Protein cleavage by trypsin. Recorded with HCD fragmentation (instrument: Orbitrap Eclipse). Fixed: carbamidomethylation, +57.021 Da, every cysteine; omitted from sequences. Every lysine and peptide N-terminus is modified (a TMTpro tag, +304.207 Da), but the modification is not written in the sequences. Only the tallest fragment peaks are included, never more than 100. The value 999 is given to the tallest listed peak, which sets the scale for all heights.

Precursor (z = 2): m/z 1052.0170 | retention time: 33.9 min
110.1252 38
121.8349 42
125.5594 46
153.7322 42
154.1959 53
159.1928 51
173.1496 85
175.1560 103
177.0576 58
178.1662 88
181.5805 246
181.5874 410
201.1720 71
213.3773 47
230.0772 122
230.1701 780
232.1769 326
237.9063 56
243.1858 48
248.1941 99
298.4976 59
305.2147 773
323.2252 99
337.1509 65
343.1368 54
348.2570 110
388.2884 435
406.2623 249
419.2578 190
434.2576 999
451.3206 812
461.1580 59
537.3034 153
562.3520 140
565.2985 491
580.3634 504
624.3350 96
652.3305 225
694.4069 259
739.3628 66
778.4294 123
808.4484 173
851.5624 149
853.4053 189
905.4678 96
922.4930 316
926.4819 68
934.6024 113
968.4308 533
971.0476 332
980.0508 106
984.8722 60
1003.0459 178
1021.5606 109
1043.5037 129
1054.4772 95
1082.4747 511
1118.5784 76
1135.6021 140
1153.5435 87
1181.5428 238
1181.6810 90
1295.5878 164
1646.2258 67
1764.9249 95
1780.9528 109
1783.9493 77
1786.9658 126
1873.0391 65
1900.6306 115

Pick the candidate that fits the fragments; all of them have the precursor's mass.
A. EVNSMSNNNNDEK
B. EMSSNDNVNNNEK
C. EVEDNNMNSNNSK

EMSSNDNVNNNEK, labeled B.

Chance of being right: 99%
Peak annotations:
451.3206  y1
580.3634  y2
694.4069  y3
808.4484  y4
922.4930  y5
1021.5606  y6
1135.6021  y7
434.2576  b1
565.2985  b2
652.3305  b3
739.3628  b4
853.4053  b5
968.4308  b6
1082.4747  b7
1181.5428  b8
1295.5878  b9
562.3520  y2-H2O
905.4678  y5-NH3
1118.5784  y7-NH3
406.2623  a1
537.3034  a2
624.3350  a3
1054.4772  a7
1153.5435  a8
1043.5037  p-NH3(2+)
230.0772  int. ND
343.1368  int. NNN
305.2147  cleaved tag